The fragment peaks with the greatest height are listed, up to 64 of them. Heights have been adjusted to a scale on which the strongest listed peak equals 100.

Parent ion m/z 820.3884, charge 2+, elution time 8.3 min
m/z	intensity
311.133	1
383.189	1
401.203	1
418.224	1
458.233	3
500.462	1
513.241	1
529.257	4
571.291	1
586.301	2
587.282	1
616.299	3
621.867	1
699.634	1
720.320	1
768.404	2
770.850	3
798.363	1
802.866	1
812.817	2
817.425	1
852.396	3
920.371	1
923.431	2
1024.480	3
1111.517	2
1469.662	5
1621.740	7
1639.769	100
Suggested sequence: VATEQSTAEHQGPER
Reliability: near certain
Other possibilities: none
PTMs: none | Formula: C66H106N22O27 | Precursor mass error: +1.5 ppm | Matched intensity: 84% | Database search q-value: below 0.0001 | Protein match: RIKEN cDNA 2900026A02 gene (2900026A02Rik, A0A1B0GR85) | Location: 305-319 | Taxon: Mus musculus | Order not fixed by the main ion series: T3-E4, E9-H10, G12-R15
Ion assignments:
311.133	1	?
383.189	1	b4-H2O
401.203	1	b4
418.224	1	?
458.233	3	y4
500.462	1	?
513.241	1	?
529.257	4	b5
571.291	1	?
586.301	2	y5
587.282	1	?
616.299	3	b6
621.867	1	?
699.634	1	?
720.320	1	?
768.404	2	?
770.850	3	y14++
798.363	1	?
802.866	1	?
812.817	2	?
817.425	1	?
852.396	3	y7
920.371	1	?
923.431	2	y8
1024.480	3	y9
1111.517	2	y10
1469.662	5	y13
1621.740	7	?
1639.769	100	prec

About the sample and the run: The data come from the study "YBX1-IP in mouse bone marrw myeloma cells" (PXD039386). This sample is of Mus musculus origin. Cell lysis, YBX1 immunoprecipitation, SDS-PAGE, in-gel reduction (DTT), alkylation (iodoacetamide) and trypsin digestion, peptide extraction with acetonitrile/formic acid; LC-MS/MS on Q Exactive HF. Conditions of this sample: material: bone marrow myeloma cells; treatment: immunoprecipitation with anti-YBX1 antibody; extract: YBX1 immunoprecipitate, in-gel trypsin digest. Enzymatic digestion was performed using trypsin. MS instrument: Q Exactive HF | fragmentation: CID.